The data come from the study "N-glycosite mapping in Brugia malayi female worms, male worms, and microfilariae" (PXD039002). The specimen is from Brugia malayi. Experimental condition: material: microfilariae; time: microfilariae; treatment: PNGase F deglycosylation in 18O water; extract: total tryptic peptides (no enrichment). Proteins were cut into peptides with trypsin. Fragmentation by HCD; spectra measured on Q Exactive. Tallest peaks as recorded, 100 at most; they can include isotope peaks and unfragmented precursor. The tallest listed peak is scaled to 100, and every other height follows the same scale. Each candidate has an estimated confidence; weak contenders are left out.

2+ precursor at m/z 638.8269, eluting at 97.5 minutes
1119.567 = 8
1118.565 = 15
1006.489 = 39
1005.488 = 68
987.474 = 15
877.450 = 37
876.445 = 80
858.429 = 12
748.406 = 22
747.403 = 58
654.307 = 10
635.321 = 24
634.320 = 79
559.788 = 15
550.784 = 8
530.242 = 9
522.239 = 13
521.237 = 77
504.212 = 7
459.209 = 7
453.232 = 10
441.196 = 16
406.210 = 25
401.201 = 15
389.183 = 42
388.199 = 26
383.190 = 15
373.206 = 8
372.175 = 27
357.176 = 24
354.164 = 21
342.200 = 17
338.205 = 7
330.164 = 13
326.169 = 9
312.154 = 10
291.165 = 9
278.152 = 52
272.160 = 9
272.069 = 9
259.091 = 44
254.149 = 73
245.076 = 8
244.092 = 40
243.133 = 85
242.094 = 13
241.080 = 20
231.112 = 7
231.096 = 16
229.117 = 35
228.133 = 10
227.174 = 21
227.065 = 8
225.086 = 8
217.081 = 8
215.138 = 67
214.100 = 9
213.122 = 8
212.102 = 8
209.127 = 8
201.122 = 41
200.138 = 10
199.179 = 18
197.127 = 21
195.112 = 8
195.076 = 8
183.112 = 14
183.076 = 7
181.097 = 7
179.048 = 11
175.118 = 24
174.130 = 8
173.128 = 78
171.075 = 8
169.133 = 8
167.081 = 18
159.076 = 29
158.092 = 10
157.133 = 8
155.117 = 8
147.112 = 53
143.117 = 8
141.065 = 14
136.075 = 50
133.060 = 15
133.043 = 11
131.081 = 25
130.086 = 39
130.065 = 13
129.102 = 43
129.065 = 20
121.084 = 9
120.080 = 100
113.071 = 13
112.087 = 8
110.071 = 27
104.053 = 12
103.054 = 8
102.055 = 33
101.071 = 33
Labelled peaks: imm. Q 101.071, imm. E 102.055, imm. M 104.053, y1-H2O+ 129.102, y1-NH3+ 130.086, a2+ 131.081, b2-H2O+ 141.065, y1+ 147.112, b2+ 159.076, b3-H2O+ 254.149, b3+ 272.160, y2+ 278.152, internal SLE-H2O 312.154, internal SLE 330.164, internal ILD 342.200, internal LEE-H2O 354.164, internal LDQ 357.176, internal LEE 372.175, a4+ 373.206, b4-H2O+ 383.190, y3-H2O+ 388.199, y3-NH3+ 389.183, b4+ 401.201, y3+ 406.210, internal SLEE 459.209, y4-NH3+ 504.212, y4+ 521.237, y4+ isotope 522.239, b5+ 530.242, y9-H2O++ 550.784, y9++ 559.788, y5+ 634.320, y5+ isotope 635.321, y6+ 747.403, y6+ isotope 748.406, y7-H2O+ 858.429, y7+ 876.445, y7+ isotope 877.450, y8-H2O+ 987.474, y8+ 1005.488, y8+ isotope 1006.489, y9+ 1118.565, y9+ isotope 1119.567
Candidate peptides:
1. ASLEEILDQMK (confidence 99%)
PTMs: none
Chemical formula: C54H93N13O20S
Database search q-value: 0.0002
Neutral mass: 1275.639 Da
Residues whose order the peaks leave open: A1-S2